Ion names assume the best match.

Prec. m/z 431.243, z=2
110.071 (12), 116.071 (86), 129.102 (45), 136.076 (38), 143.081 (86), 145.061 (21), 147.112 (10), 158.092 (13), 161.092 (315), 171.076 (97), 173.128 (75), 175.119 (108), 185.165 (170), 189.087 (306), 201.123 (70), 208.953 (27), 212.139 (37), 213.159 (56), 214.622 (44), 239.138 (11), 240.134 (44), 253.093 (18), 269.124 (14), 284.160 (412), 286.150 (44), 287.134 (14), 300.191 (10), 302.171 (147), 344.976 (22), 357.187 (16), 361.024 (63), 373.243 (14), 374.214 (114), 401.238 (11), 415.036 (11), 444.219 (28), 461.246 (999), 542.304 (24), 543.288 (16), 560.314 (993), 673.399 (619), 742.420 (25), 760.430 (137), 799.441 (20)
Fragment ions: 461.246: y4, 560.314: y5, 673.399: y6, 284.160: b3-H2O, 161.092: a2, 189.087: b2, 185.165: LV-CO internal, 302.171: b3, 760.430: y7, 374.214: y3, 175.119: y1, 171.076: b2-H2O, 173.128: SL-CO internal, 201.123: SL internal, 213.159: LV internal, 286.150: y2-NH3, 444.219: y4-NH3, 742.420: y7-H2O, 542.304: y5-H2O, 357.187: y3-NH3, 543.288: y5-NH3, 287.134: SAQ internal, 373.243: a4, 269.124: SAQ-H2O internal, 158.092: y1-NH3, 401.238: b4, 300.191: SLV internal
Candidate: TSLVSAQR
Assignment confidence: secure
PTMs: none; Molecular formula: C35H64N12O13; Monoisotopic mass: 860.4716 Da; Intensity explained: 89%; Protein match: Phycobilisome 32.1 kDa linker polypeptide, phycocyanin-associated, rod 2 (cpcC2, P73204); Observed mass: 860.471 Da; Order taken from the database: A6-Q7

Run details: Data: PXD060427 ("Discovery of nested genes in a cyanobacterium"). The analysed material came from Synechocystis sp. PCC 6803. Recorded for this sample: strain: PCC 6803 wild type; material: cells; genotype: wild type carrying rhamnose-inducible FLAG-tagged protein plasmid; medium: CD medium, high-density cultivation; time: 24 h after rhamnose induction; extract: anti-FLAG co-immunoprecipitation eluate. The protease here was trypsin. The peptides were measured on Q Exactive HF. The software merged each recognised isotope cluster into one peak at charge 1.